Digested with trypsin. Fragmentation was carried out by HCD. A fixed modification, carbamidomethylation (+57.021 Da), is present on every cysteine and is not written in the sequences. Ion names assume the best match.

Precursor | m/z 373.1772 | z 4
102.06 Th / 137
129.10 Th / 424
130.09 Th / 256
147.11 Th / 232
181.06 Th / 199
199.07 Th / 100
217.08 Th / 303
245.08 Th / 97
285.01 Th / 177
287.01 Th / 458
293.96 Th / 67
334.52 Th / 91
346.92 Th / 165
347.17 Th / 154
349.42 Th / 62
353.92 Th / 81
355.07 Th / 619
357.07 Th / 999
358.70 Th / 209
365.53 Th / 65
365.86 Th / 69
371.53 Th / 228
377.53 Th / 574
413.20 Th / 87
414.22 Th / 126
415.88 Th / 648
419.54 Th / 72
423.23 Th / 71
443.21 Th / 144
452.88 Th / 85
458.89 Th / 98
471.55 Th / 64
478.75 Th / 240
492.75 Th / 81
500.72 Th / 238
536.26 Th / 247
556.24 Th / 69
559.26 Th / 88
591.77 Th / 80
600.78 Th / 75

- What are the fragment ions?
  y1 +K	147.11
y6^2	358.70
y7^2 +E	423.23
y8^3 +R	334.52
y9^3 +E	377.53
y10^3 +D	415.88
y11^3 +E	458.89
b2 +DE	245.08
y1-H2O	129.10
y1-NH3	130.09
y7-H2O^2	414.22
a2	217.08
Imm-E	102.06

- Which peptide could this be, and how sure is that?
  DEDEREARENVK
Probability: 0.99

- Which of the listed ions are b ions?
  b2.

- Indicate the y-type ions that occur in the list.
  y1, y6, y7, y8, y9, y10 and y11.

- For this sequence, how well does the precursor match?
  The expected m/z is 373.1774, making the error -0.5 ppm.